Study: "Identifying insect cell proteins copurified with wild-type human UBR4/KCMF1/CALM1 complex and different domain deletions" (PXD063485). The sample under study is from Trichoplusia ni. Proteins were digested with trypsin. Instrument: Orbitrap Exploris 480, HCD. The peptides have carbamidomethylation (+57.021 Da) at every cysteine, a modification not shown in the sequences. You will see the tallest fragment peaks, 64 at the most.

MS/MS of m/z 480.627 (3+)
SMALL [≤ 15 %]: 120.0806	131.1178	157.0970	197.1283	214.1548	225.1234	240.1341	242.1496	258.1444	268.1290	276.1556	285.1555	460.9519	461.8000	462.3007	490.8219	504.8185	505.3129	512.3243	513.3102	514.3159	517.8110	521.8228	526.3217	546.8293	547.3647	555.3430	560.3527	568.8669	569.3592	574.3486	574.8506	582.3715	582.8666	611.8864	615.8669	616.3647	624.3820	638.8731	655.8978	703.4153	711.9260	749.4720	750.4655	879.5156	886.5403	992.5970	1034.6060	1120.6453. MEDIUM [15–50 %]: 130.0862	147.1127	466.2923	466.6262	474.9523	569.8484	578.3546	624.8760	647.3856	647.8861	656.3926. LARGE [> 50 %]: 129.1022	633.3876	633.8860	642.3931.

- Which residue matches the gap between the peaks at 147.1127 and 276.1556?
  Measured gap 129.0429 versus residue mass 129.0426: a match to glutamate (E).

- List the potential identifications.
  [+43.0058]-IQIRLVRELEK, probability 85%; alternatively something else, probability 15%

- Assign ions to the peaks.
  y1+ +K 147.1127 | y2+ +E 276.1556 | y7+ 886.5403 | y8++ +R 521.8228 | y10++ +QI 642.3931 | b1+ +[+43.0058]-I 157.0970 | b2+ +Q 285.1555 | b7++ 461.8000 | b8++ +E 526.3217 | b9++ +L 582.8666 | b10++ +E 647.3856 | y1-NH3+ 130.0862 | y2-H2O+ 258.1444 | y8-NH3++ 513.3102 | y9-H2O++ 569.3592 | y9-NH3++ 569.8484 | y10-H2O++ 633.3876 | y10-NH3++ 633.8860 | b2-NH3+ 268.1290 | b6-NH3+ 749.4720 | b8-NH3+ 1034.6060 | b8-NH3++ 517.8110 | b9-NH3++ 574.3486 | b10-NH3++ 638.8731 | a1+ 129.1022 | prec-NH3+++ 474.9523 | int QI-CO 214.1548 | int QI 242.1496 | b9-NH3++ iso1 574.8506 | b10++ iso1 647.8861

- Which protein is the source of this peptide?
  40S ribosomal protein S7 (LOC113494209, A0A7E5VIY2), residues 71 to 81.